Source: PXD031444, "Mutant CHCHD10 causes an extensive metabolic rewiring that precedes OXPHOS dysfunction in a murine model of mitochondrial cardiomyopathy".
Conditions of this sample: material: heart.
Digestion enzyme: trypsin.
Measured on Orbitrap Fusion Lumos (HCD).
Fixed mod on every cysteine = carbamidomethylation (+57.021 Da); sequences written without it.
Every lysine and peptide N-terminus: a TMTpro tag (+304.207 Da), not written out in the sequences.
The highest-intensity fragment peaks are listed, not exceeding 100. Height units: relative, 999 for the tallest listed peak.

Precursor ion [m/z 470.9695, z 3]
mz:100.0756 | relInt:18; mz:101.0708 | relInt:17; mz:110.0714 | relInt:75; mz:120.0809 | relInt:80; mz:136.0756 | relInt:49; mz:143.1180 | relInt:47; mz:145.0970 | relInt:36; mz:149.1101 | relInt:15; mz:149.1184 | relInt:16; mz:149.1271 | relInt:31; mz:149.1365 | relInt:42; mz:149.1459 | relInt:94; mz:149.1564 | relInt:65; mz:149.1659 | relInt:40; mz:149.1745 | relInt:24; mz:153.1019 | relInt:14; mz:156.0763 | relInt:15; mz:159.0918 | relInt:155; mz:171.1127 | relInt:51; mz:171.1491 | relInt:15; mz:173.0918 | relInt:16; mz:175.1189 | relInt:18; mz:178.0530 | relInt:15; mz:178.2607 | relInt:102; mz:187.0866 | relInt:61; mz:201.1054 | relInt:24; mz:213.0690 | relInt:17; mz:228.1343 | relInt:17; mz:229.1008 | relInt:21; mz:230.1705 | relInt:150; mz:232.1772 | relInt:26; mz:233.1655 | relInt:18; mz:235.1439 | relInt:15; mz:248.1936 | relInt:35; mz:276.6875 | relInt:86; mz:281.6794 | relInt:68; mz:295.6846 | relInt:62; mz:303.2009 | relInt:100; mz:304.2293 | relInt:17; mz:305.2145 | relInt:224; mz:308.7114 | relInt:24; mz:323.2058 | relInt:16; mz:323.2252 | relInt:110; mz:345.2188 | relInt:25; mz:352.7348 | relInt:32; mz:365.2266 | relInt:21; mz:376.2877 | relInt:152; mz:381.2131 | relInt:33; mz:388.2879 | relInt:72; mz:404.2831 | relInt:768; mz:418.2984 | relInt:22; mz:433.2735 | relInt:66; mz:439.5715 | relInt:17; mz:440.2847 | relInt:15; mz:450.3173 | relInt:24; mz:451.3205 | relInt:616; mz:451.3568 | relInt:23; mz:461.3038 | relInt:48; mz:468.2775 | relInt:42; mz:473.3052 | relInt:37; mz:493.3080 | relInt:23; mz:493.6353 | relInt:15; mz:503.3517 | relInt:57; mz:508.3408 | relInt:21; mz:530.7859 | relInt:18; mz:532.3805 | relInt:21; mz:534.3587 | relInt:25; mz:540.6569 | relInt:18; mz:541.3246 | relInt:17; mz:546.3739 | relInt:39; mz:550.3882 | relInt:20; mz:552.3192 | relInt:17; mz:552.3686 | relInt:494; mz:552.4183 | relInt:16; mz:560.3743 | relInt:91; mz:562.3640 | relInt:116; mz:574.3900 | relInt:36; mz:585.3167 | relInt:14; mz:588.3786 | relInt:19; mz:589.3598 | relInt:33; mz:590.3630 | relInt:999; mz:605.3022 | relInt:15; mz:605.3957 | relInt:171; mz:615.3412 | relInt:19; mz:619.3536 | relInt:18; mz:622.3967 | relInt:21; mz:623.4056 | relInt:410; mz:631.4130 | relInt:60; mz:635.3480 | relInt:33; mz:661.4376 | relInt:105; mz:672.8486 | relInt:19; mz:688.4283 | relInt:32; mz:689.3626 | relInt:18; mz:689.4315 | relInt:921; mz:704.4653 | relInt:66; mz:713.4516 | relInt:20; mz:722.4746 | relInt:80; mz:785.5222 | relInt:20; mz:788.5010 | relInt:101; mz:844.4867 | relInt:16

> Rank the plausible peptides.
VWVVATK
Conf.: 0.99

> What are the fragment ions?
m/z 143.1180: internal-VA-CO
m/z 145.0970: internal-AT-CO
m/z 159.0918: imm. W
m/z 171.1127: internal-VA
m/z 173.0918: internal-AT
m/z 276.6875: y2++
m/z 303.2009: y3-H2O++
m/z 305.2145: tag ion
m/z 352.7348: y4-H2O++
m/z 376.2877: a1+
m/z 404.2831: b1+
m/z 451.3205: y1+
m/z 534.3587: y2-H2O+
m/z 552.3686: y2+
m/z 562.3640: a2+
m/z 590.3630: b2+
m/z 605.3957: y3-H2O+
m/z 623.4056: y3+
m/z 661.4376: a3+
m/z 689.4315: b3+
m/z 704.4653: y4-H2O+
m/z 722.4746: y4+
m/z 788.5010: b4+

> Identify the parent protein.
Platelet-activating factor acetylhydrolase IB subunit beta (Pafah1b1, P63005), residues 260 to 266.

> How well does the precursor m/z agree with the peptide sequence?
Theoretical m/z = 470.9703, thus error = -1.8 ppm.

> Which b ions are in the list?
b1, b2, b3 and b4.